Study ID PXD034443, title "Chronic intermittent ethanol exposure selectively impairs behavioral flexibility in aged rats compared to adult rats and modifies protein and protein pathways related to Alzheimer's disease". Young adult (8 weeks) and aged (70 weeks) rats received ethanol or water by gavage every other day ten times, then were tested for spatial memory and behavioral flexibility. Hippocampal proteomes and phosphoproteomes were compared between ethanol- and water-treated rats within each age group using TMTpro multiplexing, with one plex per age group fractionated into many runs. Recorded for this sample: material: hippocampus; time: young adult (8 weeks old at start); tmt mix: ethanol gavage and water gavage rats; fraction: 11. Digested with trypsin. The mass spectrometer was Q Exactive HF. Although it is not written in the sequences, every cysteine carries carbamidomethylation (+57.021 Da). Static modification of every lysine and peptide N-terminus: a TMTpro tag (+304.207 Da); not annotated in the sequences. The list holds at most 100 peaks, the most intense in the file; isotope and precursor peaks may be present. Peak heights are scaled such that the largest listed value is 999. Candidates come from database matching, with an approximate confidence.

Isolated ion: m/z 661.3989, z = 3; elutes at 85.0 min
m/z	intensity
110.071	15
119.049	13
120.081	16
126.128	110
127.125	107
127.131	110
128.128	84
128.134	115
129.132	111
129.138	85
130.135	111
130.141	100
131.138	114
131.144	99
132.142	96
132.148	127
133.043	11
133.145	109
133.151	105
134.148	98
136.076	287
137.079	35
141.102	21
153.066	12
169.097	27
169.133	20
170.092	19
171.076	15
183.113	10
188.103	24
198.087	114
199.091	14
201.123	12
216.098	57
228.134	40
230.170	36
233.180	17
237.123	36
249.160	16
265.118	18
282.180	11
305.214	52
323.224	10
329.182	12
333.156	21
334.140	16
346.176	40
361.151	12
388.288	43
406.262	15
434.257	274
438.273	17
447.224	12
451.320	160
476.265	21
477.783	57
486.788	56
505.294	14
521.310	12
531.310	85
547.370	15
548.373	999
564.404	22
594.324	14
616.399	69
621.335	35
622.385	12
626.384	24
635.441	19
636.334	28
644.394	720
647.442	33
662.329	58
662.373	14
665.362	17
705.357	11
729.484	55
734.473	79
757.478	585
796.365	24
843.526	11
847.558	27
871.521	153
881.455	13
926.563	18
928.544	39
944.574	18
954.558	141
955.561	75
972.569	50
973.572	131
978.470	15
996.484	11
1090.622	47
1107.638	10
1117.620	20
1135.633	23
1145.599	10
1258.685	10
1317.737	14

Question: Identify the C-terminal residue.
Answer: Residue: lysine (K).

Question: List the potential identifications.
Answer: EPLINTYISVPK (confidence 99%)

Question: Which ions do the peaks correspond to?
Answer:
* 126.128 = reporter
* 127.125 = reporter
* 127.131 = reporter
* 128.128 = reporter
* 128.134 = reporter
* 129.132 = reporter
* 129.138 = reporter
* 130.135 = reporter
* 130.141 = reporter
* 131.138 = reporter
* 131.144 = reporter
* 132.142 = reporter
* 132.148 = reporter
* 133.145 = reporter
* 133.151 = reporter
* 134.148 = reporter
* 136.076 = imm. Y
* 137.079 = imm. Y+i
* 183.113 = internal IS-H2O
* 188.103 = internal NT-CO
* 198.087 = internal NT-H2O
* 199.091 = internal NT-H2O+i
* 201.123 = internal IS
* 216.098 = internal NT
* 228.134 = internal IN
* 237.123 = internal TY-CO
* 265.118 = internal TY
* 305.214 = intact tag
* 329.182 = internal INT
* 406.262 = a_1
* 434.257 = b_1
* 438.273 = internal PLIN
* 451.320 = y_1
* 531.310 = b_2
* 548.373 = y_2
* 616.399 = a_3
* 626.384 = b_3-H2O
* 644.394 = b_3
* 647.442 = y_3
* 729.484 = a_4
* 734.473 = y_4
* 757.478 = b_4
* 843.526 = a_5
* 847.558 = y_5
* 871.521 = b_5
* 944.574 = a_6
* 954.558 = b_6-H2O
* 955.561 = b_6-H2O+i
* 972.569 = b_6
* 1107.638 = a_7
* 1117.620 = b_7-H2O
* 1135.633 = b_7
* 1317.737 = b_9-H2O

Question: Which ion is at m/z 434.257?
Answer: The identity of the m/z 434.257 peak is b_1: the first residue (E), charge 1+.

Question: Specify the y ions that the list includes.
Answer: y1, y2, y3, y4 and y5.